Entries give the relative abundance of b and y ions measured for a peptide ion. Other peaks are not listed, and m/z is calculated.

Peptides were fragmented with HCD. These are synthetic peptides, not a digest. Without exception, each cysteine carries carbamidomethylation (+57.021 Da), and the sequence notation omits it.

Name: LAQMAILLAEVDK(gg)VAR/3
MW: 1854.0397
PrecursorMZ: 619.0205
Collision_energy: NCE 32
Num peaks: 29
175.119 10 y1
185.128 34 b2
246.156 11 y2
294.185 2 y4++
313.187 23 b3
345.224 10 y3
351.698 4 y5++
401.233 8 y6++
444.228 10 b4
465.754 2 y7++
501.272 9 y8++
515.265 16 b5
557.814 11 y9++
587.362 21 y4
614.356 11 y10++
628.349 21 b6
670.898 5 y11++
702.389 53 y5
706.417 5 y12++
741.433 13 b7
771.937 5 y13++
801.458 39 y6
925.554 3 b9
930.500 55 y7
1001.537 100 y8
1114.621 54 y9
1227.706 30 y10
1340.790 7 y11
1411.827 4 y12

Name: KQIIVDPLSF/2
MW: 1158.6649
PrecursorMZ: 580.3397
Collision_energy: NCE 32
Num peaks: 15
166.086 63 y1
253.118 86 y2
257.161 3 b2
349.216 5 b6++
370.245 12 b3
397.742 24 b7++
463.255 12 y4
483.329 14 b4
497.800 3 b9++
578.282 6 y5
582.397 28 b5
697.424 100 b6
794.477 25 b7
907.561 53 b8
994.593 13 b9

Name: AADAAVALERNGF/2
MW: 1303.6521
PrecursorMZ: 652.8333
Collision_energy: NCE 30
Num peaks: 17
143.081 13 b2
166.086 7 y1
223.108 3 y2
258.108 45 b3
329.146 38 b4
400.183 40 b5
493.252 14 y4
499.251 16 b6
570.288 10 b7
622.294 24 y5
735.378 35 y6
806.416 100 y7
905.484 57 y8
968.516 7 b10
976.521 30 y9
1047.558 8 y10
1162.585 7 y11

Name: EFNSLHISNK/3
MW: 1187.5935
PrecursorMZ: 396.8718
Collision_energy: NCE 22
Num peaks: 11
147.113 4 y1
261.156 2 y2
299.669 33 y5++
348.188 43 y3
356.211 22 y6++
399.727 98 y7++
456.749 100 y8++
461.272 20 y4
530.283 11 y9++
598.331 17 y5
711.415 4 y6

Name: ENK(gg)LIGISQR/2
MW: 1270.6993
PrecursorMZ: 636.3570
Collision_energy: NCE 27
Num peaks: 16
175.119 3 y1
244.093 2 b2
303.178 4 y2
390.210 39 y3
486.231 13 b3
503.294 7 y4
514.814 13 y8++
560.315 100 y5
571.836 4 y9++
599.315 7 b4
673.399 57 y6
712.399 7 b5
769.420 1 b6
786.483 34 y7
882.504 4 b7
1028.621 4 y8

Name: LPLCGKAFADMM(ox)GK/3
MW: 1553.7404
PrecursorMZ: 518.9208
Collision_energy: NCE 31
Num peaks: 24
147.113 6 y1
204.134 12 y2
211.144 40 b2
324.228 4 b3
351.170 10 y3
408.175 6 y7++
443.694 2 y8++
482.210 38 y4
484.259 2 b4
507.741 4 y9++
536.252 17 y10++
537.276 4 b10++
597.237 29 y5
616.267 96 y11++
668.274 40 y6
669.375 2 b6
672.809 81 y12++
721.335 100 y13++
740.412 4 b7
815.343 21 y7
886.380 23 y8
1014.475 2 y9
1071.496 10 y10
1231.527 2 y11

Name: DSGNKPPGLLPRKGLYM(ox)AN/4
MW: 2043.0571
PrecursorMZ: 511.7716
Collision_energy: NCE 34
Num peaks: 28
133.061 100 y1
203.066 46 b2
204.098 23 y2
351.133 4 y3
374.131 8 b4
473.269 1 b14+++
482.603 1 y13+++
502.226 5 b5
514.197 1 y4
514.954 7 y14+++
533.279 9 y9++
557.652 3 y15+++
565.318 2 b16+++
595.666 2 y16+++
599.278 4 b6
614.329 3 b17+++
614.673 11 y17+++
638.008 4 b18+++
643.684 5 y18+++
646.363 3 y11++
674.874 10 y12++
709.399 2 b14++
723.400 23 y13++
753.353 4 b8
771.927 51 y14++
835.974 2 y15++
866.437 4 b9
1065.551 2 y9

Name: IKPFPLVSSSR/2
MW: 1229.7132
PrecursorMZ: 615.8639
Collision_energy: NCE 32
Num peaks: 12
175.119 3 y1
242.186 10 b2
373.214 32 y7++
436.215 5 y4
446.748 6 y8++
495.274 12 y9++
535.283 9 y5
559.322 13 y10++
648.367 5 y6
745.420 68 y7
892.489 8 y8
989.541 100 y9

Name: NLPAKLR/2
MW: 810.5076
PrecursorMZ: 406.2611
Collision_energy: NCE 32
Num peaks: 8
175.119 6 y1
228.134 6 b2
288.203 2 y2
292.698 45 y5++
349.240 2 y6++
416.298 7 y3
487.335 14 y4
584.388 100 y5